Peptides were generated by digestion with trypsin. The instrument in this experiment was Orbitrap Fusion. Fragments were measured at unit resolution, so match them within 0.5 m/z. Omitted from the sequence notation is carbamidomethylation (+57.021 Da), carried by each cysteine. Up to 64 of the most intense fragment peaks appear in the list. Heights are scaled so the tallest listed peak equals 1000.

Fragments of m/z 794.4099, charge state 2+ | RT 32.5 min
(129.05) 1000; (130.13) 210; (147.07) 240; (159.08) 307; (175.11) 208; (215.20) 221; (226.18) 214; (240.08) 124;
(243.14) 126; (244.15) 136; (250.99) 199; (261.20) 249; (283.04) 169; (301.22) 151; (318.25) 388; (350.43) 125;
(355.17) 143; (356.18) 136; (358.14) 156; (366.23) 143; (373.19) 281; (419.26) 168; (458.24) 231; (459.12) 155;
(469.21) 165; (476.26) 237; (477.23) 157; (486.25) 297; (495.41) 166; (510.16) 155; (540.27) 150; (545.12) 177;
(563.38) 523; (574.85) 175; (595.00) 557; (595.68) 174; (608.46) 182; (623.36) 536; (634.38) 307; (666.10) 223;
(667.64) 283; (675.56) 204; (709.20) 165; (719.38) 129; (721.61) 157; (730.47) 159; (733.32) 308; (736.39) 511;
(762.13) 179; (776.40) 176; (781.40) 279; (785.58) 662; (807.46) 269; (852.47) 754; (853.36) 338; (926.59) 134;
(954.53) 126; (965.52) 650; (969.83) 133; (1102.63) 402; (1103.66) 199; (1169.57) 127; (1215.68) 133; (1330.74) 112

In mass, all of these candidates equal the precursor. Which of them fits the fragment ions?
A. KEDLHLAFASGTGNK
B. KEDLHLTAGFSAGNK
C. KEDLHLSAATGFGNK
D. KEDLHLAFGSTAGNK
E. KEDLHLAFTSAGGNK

A: KEDLHLAFASGTGNK. Ion matches (b and y): 24 for A, 18 for B, 16 for C, 20 for D and 20 for E.

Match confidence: near certain, 99%
Ions assigned:
129.05 → y1-H2O
147.07 → y1
240.08 → b2-H2O
243.14 → y2-H2O
244.15 → y2-NH3
261.20 → y2
301.22 → y3-NH3
318.25 → y3
355.17 → b3-H2O
373.19 → b3
419.26 → y4
458.24 → a4 or y5-H2O
469.21 → b4-NH3
476.26 → y5
486.25 → b4
563.38 → y6
608.46 → y12 2+
623.36 → b5
634.38 → y7
666.10 → y13 2+
719.38 → b6-NH3
721.61 → b14 2+ or y14-H2O 2+
730.47 → y14 2+
736.39 → b6
781.40 → y8
785.58 → prec-H2O 2+
807.46 → b7
852.47 → y9
853.36 → y9 isotope
954.53 → b8
965.52 → y10
1102.63 → y11
1103.66 → y11 isotope
1169.57 → b11
1215.68 → y12
1330.74 → y13